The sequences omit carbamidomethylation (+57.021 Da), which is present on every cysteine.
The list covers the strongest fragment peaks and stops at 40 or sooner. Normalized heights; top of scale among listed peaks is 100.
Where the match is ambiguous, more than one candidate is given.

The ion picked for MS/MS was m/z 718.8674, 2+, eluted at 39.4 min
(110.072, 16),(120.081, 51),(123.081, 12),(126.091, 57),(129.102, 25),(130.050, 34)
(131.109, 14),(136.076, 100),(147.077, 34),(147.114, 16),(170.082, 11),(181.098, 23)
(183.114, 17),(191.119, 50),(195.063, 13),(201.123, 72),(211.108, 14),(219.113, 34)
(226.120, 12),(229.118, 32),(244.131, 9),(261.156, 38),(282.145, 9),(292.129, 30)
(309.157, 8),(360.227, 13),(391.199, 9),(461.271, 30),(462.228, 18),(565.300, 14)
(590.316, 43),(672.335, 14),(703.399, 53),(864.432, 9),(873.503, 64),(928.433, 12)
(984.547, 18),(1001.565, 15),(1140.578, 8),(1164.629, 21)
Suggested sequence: EVYQK[Malonyl]IETVNK
Est. probability: 0.99
Could also be: none close
Mods: malonylation on K5
Calculated monoisotopic mass: 1435.7195 Da
Mass error: +0.5 ppm
Intensity explained: 42%
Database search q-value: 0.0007
From protein: Cytoplasmic aconitate hydratase (Aco1, P28271)
Order not shown by the fragments: E1-V2, Y3-K5
Ion assignments:
(110.072, 16) (?),(120.081, 51) (?),(123.081, 12) (?),(126.091, 57) (?),(129.102, 25) (y1-H2O+),(130.050, 34) (?)
(131.109, 14) (?),(136.076, 100) (immonium Y),(147.077, 34) (?),(147.114, 16) (y1+),(170.082, 11) (?),(181.098, 23) (?)
(183.114, 17) (?),(191.119, 50) (?),(195.063, 13) (?),(201.123, 72) (a2+),(211.108, 14) (b2-H2O+),(219.113, 34) (?)
(226.120, 12) (?),(229.118, 32) (b2+),(244.131, 9) (y2-NH3+),(261.156, 38) (y2+),(282.145, 9) (?),(292.129, 30) (?)
(309.157, 8) (?),(360.227, 13) (y3+),(391.199, 9) (int VYQ),(461.271, 30) (y4+),(462.228, 18) (?),(565.300, 14) (?)
(590.316, 43) (y5+),(672.335, 14) (?),(703.399, 53) (y6+),(864.432, 9) (?),(873.503, 64) (?),(928.433, 12) (?)
(984.547, 18) (?),(1001.565, 15) (?),(1140.578, 8) (?),(1164.629, 21) (?)

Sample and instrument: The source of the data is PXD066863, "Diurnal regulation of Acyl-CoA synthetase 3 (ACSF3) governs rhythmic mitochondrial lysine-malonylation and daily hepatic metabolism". The specimen is from Mus musculus. Liver extracts in 8 M urea with inhibitors, mixed with heavy SILAC reference, reduced, alkylated, LysC/trypsin digested, HLB desalted; anti-malonyl-lysine immunoaffinity enrichment; nanoLC C18 90-min gradient on Orbitrap Exploris 480. Recorded for this sample: material: liver; genotype: Acsf3 knockdown (sh-Acsf3); time: 21 hour; extract: anti-malonyl-lysine antibody enrichment; spike-in: heavy SILAC liver reference mix. The protease here was trypsin. Acquisition: HCD on Orbitrap Exploris 480.